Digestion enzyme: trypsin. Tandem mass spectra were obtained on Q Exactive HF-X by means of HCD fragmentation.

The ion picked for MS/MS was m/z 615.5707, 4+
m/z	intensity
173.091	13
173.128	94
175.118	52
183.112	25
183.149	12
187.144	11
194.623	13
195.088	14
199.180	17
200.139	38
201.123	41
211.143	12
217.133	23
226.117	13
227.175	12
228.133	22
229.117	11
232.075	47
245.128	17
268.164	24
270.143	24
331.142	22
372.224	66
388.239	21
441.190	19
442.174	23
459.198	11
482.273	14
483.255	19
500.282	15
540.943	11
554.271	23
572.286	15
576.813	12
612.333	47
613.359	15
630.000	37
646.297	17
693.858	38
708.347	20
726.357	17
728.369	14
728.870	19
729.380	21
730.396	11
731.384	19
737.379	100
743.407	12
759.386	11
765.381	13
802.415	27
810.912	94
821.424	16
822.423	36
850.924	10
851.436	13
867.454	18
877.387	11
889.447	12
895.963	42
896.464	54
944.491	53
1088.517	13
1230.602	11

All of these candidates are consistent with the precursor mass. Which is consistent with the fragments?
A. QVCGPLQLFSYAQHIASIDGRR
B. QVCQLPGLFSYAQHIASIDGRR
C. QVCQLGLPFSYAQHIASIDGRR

B, namely QVCQLPGLFSYAQHIASIDGRR. Matched b and y ions stand at 13 for A, 18 for B and 15 for C.

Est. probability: 0.99
Explained peaks:
- int. SI-CO, 173.128
- y1, 175.118
- int. SI-H2O, 183.112
- int. LP-CO, 183.149
- y3 2+, 194.623
- a2, 200.139
- int. SI, 201.123
- int. LP, 211.143
- b2, 228.133
- int. ID, 229.117
- int. CQ, 232.075
- int. LPG, 268.164
- b3, 331.142
- y3, 388.239
- b4-H2O, 441.190
- b4-NH3, 442.174
- b4, 459.198
- y14 3+, 540.943
- b5-H2O, 554.271
- b5, 572.286
- y10 2+, 576.813
- y11 2+, 612.333
- y17 3+, 630.000
- y12 2+, 693.858
- b7-H2O, 708.347
- b7, 726.357
- y13-H2O 2+, 728.369
- y13-NH3 2+, 728.870
- y13 2+, 737.379
- y14 2+, 810.912
- b8-H2O, 821.424
- y15 2+, 867.454
- y16 2+, 895.963
- y16 2+ isotope, 896.464
- y17 2+, 944.491